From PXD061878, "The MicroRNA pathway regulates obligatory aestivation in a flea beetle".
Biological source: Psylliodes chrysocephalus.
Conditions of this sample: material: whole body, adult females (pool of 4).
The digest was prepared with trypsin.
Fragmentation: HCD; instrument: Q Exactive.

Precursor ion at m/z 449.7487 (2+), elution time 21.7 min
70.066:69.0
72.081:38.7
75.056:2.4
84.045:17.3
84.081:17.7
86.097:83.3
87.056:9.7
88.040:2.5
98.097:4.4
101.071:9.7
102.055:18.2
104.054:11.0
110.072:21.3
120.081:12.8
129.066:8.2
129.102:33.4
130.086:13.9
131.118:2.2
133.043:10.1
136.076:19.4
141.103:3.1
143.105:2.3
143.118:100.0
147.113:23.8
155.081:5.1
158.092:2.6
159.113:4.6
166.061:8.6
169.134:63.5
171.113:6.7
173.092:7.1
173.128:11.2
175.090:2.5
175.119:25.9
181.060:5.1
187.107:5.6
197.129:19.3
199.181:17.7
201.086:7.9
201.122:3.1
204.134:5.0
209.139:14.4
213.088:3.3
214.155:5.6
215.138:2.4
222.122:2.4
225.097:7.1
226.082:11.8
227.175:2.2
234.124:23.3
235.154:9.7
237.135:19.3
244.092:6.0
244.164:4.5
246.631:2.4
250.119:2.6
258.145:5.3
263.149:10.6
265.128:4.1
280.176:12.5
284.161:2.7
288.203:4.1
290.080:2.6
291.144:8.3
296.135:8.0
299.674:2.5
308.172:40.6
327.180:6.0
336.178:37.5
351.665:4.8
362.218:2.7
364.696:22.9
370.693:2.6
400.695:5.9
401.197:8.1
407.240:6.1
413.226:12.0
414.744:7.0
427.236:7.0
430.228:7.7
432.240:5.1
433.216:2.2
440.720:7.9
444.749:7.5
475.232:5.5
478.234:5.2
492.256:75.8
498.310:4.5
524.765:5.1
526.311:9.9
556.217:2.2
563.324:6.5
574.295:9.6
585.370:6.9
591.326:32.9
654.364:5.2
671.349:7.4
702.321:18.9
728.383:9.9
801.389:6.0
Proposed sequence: (cam)-IHVPGYR, 0.60
Observed mass: 897.483 Da
Annotation: 70.07 is immonium P; 72.08 is immonium V; 86.10 is immonium L/I; 110.07 is immonium H; 136.08 is immonium Y; 143.12 is a1; 155.08 is int(PG); 158.09 is y1-NH3; 169.13 is int(VP-CO); 171.11 is b1; 175.12 is y1; 197.13 is int(VP); 209.14 is int(HV-CO); 237.14 is int(HV); 246.63 is y4 2+; 280.18 is a2; 308.17 is b2; 364.70 is y6 2+; 407.24 is b3; 475.23 is y4-NH3; 492.26 is y4; 574.30 is y5-NH3; 591.33 is y5; 728.38 is y6